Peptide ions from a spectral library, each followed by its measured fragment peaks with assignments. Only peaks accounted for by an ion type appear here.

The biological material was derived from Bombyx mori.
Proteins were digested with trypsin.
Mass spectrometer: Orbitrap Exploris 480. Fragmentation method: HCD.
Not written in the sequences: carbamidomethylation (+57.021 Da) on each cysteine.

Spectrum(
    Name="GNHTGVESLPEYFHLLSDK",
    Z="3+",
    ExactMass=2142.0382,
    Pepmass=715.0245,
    mz_values=np.array([183.150, 199.109, 211.145, 227.104, 262.142, 291.122, 309.132, 349.173, 410.181, 462.257, 566.271, 575.344, 624.821, 695.312, 712.406, 764.337, 782.350, 787.384, 859.474, 877.425, 895.432, 1022.537, 1151.584, 1248.634]),
    intensity_values=np.array([21, 27, 19, 46, 18, 23, 25, 30, 21, 26, 30, 30, 42, 22, 42, 53, 45, 32, 35, 35, 26, 40, 27, 100]),
    label=["internal-LP-CO", "internal-PE-CO", "internal-LP", "internal-PE", "y2+", "b3-H2O+", "b3+", "y3+", "b4+", "y4+", "b6+", "y5+", "y10++", "b7+", "y6+", "b8-H2O+", "b8+", "internal-PEYFHL", "y7+", "b9-H2O+", "b9+", "y8+", "y9+", "y10+"]
)
Est. probability: 0.99

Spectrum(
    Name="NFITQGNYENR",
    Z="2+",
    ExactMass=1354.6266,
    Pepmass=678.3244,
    mz_values=np.array([175.120, 215.141, 230.115, 234.125, 245.094, 262.120, 272.138, 289.164, 357.196, 358.177, 375.205, 581.271, 695.315, 735.312, 752.338, 863.373, 880.398, 963.436, 981.446, 1094.530]),
    intensity_values=np.array([11, 6, 4, 100, 3, 51, 4, 14, 4, 4, 23, 6, 6, 3, 42, 10, 30, 3, 97, 39]),
    label=["y1+", "internal-IT", "internal-TQ", "a2+", "b2-NH3+", "b2+", "y2-NH3+", "y2+", "b3-H2O+", "b3-NH3+", "b3+", "y4+", "y5+", "y6-NH3+", "y6+", "y7-NH3+", "y7+", "y8-H2O+", "y8+", "y9+"]
)
Est. probability: 0.99